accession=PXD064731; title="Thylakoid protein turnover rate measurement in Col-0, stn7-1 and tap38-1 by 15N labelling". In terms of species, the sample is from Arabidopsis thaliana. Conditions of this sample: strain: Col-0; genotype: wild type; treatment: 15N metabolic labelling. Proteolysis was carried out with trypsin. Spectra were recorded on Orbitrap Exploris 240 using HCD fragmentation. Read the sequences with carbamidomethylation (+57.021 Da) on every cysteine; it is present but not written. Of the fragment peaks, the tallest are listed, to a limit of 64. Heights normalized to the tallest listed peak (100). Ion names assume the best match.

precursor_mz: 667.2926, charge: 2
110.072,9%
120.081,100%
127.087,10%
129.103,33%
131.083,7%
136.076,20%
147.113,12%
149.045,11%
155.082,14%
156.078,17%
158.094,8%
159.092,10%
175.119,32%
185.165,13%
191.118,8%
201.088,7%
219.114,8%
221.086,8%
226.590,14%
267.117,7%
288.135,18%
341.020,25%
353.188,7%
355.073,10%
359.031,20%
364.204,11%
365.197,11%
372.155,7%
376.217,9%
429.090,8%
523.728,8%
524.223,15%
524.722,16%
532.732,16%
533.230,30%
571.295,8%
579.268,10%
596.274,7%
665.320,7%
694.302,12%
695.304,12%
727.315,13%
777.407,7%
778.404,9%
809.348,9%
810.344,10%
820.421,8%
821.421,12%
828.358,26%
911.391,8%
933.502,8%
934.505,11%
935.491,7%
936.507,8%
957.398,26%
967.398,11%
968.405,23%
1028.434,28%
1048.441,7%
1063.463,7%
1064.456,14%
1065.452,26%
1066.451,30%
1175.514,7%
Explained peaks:
mz,ion
175.119,y(1)
596.274,y(4)
727.315,y(5)
828.358,y(6)
957.398,y(7)
1028.434,y(8)
1175.514,y(9)
158.094,y(1)-NH3
810.344,y(6)-H2O
288.135,b(3)-H2O
131.083,a(2)
120.081,imm F
136.076,imm Y
Proposed peptide: ASFAETMEYER
Est. probability: 99%
Elemental formula: C57H84N14O21S
Monoisotopic mass: 1332.5656 Da
Bond coverage: 7 of 10
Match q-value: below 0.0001